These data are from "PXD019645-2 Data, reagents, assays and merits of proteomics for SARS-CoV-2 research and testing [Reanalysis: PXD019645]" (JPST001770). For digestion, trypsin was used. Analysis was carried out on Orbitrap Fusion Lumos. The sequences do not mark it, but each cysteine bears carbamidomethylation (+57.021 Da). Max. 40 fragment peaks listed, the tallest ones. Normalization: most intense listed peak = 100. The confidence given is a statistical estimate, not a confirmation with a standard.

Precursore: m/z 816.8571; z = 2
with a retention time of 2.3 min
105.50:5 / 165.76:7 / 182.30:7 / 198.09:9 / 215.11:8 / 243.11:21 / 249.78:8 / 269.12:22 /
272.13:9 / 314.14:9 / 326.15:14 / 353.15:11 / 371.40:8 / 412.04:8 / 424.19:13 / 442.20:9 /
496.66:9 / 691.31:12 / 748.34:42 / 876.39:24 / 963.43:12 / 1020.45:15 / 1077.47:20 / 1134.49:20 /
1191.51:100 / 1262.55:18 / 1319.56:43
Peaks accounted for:
- y9+, 691.31
- y10+, 748.34
- y12+, 876.39
- y13+, 963.43
- y14+, 1020.45
- y15+, 1077.47
- y16+, 1134.49
- y17+, 1191.51
- y18+, 1262.55
- y19+, 1319.56
- b4+, 243.11
- b5+, 314.14
- b7+, 442.20
- y2-NH3+, 215.11
- y3-NH3+, 272.13
- b6-H2O+, 353.15
- b7-H2O+, 424.19
Match: GGGAAGAGGGGSGAGGGSGGSGGR (confidence 0.90)
PTMs: none | Explained intensity: 80% | Observed mass: 1631.700 Da